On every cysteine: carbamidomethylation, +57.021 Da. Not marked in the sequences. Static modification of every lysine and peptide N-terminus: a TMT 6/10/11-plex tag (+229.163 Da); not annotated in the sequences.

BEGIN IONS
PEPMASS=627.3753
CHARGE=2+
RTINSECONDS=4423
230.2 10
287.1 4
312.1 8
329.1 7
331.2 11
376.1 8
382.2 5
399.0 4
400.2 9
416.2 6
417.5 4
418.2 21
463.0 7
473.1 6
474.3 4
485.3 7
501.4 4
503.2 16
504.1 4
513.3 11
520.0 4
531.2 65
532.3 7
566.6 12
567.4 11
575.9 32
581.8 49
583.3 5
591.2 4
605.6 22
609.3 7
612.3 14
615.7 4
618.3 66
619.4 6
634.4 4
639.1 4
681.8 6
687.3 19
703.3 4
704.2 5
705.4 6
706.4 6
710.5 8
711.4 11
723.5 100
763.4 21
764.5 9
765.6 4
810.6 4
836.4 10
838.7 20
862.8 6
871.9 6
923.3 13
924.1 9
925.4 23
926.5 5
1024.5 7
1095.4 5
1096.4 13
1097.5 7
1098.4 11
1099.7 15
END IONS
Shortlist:
1. TSLPPISPGR | 98%
Mods: only the fixed ones; Error: +1.5 ppm; Backbone bonds with an ion: 5 of 9; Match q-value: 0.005; Residues the ladder does not order: P4-I6, P8-R10
Labelled peaks:
723.5 y7
618.3 parent-H2O 2+
531.2 b3
925.4 b7
418.2 b2
503.2 a3
923.3 y9
331.2 b1
513.3 b3-H2O
836.4 y8
400.2 b2-H2O
924.1 y9 iso1
312.1 y3-NH3
609.3 y6-NH3
532.3 b3 iso1
329.1 y3
705.4 y7-H2O
416.2 y4
926.5 b7 iso1
399.0 y4-NH3

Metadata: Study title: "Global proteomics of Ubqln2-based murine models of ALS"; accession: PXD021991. Species in the dataset: Homo sapiens and Mus musculus. Experimental condition: material: hippocampus; tmt channels: Ubqln2 knockout and wild type littermates mixed; method: TMT10-plex SPS-MS3, Orbitrap Fusion; fraction: 8. Protease used: trypsin. The fragments were produced by CID. The fragment scans are low resolution (about ±0.5 m/z).